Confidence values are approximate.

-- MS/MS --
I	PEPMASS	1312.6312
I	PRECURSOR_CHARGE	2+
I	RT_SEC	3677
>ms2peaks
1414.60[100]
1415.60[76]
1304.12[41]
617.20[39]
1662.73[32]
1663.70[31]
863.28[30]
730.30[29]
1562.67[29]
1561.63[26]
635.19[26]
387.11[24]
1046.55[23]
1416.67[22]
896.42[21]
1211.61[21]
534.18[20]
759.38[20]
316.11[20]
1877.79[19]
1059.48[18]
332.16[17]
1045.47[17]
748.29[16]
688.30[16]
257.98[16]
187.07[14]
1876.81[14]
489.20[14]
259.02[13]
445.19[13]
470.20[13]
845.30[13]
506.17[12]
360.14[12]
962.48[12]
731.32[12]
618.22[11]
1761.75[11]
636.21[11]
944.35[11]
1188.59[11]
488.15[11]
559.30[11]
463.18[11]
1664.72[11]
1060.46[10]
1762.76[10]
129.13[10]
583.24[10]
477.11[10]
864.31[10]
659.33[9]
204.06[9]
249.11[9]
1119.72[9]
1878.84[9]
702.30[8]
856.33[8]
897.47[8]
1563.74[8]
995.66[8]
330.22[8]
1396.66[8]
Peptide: AGEEFTIDVTFPEEYHAENLKGK
Estimated confidence: 0.99
Mods: none | Calculated monoisotopic mass: 2623.2442 Da | Precursor error: +1.4 ppm | Intensity explained: 76% | Backbone bonds with an ion: 20 of 22 | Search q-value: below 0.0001 | Neutral mass: 2623.248 Da | Residues the ladder does not order: A1-G2, G22-K23
Peak labels:
- 1414.60: y12
- 1415.60: y12 isotope
- 617.20: b6-H2O
- 1662.73: y14
- 1663.70: y14 isotope
- 863.28: b8
- 730.30: b7-H2O
- 1562.67: y13 isotope
- 1561.63: y13
- 635.19: b6
- 387.11: b4
- 896.42: y8
- 534.18: b5
- 759.38: y7
- 1877.79: y16 isotope
- 1059.48: y9
- 332.16: y3
- 1045.47: b10-H2O
- 748.29: b7
- 688.30: y6
- 257.98: b3
- 187.07: y2-NH3
- 1876.81: y16
- 445.19: y4
- 845.30: b8-H2O
- 506.17: a5
- 962.48: b9
- 731.32: b7-H2O isotope
- 618.22: b6-H2O isotope
- 1761.75: y15
- 636.21: b6 isotope
- 944.35: b9-H2O
- 1188.59: y10
- 559.30: y5
- 1060.46: y9 isotope
- 1762.76: y15 isotope
- 129.13: b2
- 864.31: b8 isotope
- 659.33: y11++
- 204.06: y2
- 1119.72: y19++
- 897.47: y8 isotope
- 995.66: y17++
- 1396.66: y12-H2O

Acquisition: Cleaved with trypsin. For these measurements the instrument was Orbitrap Fusion and fragmentation was done by HCD. Fragment masses are of low resolution, good to about 0.5 m/z.